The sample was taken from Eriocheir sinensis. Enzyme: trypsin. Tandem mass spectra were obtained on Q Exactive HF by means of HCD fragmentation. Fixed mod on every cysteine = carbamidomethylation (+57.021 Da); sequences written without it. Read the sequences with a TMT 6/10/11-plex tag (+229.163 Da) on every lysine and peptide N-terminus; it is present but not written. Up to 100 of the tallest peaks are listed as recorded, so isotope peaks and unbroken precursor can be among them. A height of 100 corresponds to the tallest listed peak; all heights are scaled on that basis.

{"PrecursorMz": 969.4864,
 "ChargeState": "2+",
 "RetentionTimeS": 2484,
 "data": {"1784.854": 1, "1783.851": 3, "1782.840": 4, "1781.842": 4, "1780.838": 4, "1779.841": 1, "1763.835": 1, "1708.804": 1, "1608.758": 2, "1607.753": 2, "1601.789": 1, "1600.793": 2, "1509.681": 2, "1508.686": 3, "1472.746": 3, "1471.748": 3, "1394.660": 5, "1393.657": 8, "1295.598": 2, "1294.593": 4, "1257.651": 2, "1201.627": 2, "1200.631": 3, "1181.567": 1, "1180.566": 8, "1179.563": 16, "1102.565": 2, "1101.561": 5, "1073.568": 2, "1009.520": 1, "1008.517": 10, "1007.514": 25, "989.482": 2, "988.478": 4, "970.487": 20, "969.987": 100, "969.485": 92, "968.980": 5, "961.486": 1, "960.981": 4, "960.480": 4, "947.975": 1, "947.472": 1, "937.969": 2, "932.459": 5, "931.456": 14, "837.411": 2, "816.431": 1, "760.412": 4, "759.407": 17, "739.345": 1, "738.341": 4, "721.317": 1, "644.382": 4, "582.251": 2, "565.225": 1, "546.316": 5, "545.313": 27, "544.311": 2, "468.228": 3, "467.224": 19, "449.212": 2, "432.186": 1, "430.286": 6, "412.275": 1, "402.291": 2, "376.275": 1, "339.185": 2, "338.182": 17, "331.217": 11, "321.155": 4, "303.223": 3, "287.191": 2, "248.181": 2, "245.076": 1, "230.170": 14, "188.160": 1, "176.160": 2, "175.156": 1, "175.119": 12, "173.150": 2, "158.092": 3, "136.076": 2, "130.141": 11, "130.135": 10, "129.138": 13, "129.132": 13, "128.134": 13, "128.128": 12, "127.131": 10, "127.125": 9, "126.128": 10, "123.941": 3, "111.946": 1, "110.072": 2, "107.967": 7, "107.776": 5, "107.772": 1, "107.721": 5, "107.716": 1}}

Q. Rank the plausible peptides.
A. TVDVN[+0.9840]GDGLVGVDEYR [firm, 99%]

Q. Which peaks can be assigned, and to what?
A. 126.128 -> reporter; 127.125 -> reporter; 127.131 -> reporter; 128.128 -> reporter; 128.134 -> reporter; 129.132 -> reporter; 129.138 -> reporter; 130.135 -> reporter; 130.141 -> reporter; 136.076 -> immonium Y; 158.092 -> y1-NH3; 175.119 -> y1; 230.170 -> tag ion; 245.076 -> int DE; 303.223 -> a1; 321.155 -> y2-NH3; 331.217 -> b1; 338.182 -> y2; 339.185 -> y2 isotope; 402.291 -> a2; 412.275 -> b2-H2O; 430.286 -> b2; 449.212 -> y3-H2O; 467.224 -> y3; 468.228 -> y3 isotope; 545.313 -> b3; 546.316 -> b3 isotope; 565.225 -> y4-NH3; 582.251 -> y4; 644.382 -> b4; 721.317 -> y6-NH3; 738.341 -> y6; 739.345 -> y6 isotope; 759.407 -> b5; 760.412 -> b5 isotope; 816.431 -> b6; 837.411 -> y7; 931.456 -> b7; 932.459 -> b7 isotope; 960.480 -> prec-H2O++; 960.981 -> prec-H2O++ isotope; 961.486 -> prec-H2O++ 2nd isotope; 969.485 -> prec++; 969.987 -> prec++ isotope; 970.487 -> prec++ 2nd isotope; 988.478 -> b8; 989.482 -> b8 isotope; 1007.514 -> y9; 1008.517 -> y9 isotope; 1009.520 -> y9 2nd isotope; 1073.568 -> a9; 1101.561 -> b9; 1102.565 -> b9 isotope; 1179.563 -> y11; 1180.566 -> y11 isotope; 1181.567 -> y11 2nd isotope; 1200.631 -> b10; 1201.627 -> b10 isotope; 1257.651 -> b11; 1294.593 -> y12; 1295.598 -> y12 isotope; 1393.657 -> y13; 1394.660 -> y13 isotope; 1471.748 -> b13; 1472.746 -> b13 isotope; 1508.686 -> y14; 1509.681 -> y14 isotope; 1600.793 -> b14; 1601.789 -> b14 isotope; 1607.753 -> y15; 1608.758 -> y15 isotope

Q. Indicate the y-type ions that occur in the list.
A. y1, y2, y3, y4, y6, y7, y9, y11, y12, y13, y14 and y15.

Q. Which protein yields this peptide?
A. Sarcoplasmic calcium-binding protein variant a (SCPa, A0A0B5JEF0), residues 112 to 127.

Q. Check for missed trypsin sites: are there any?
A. Zero.

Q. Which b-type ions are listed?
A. b1, b2, b3, b4, b5, b6, b7, b8, b9, b10, b11, b13 and b14.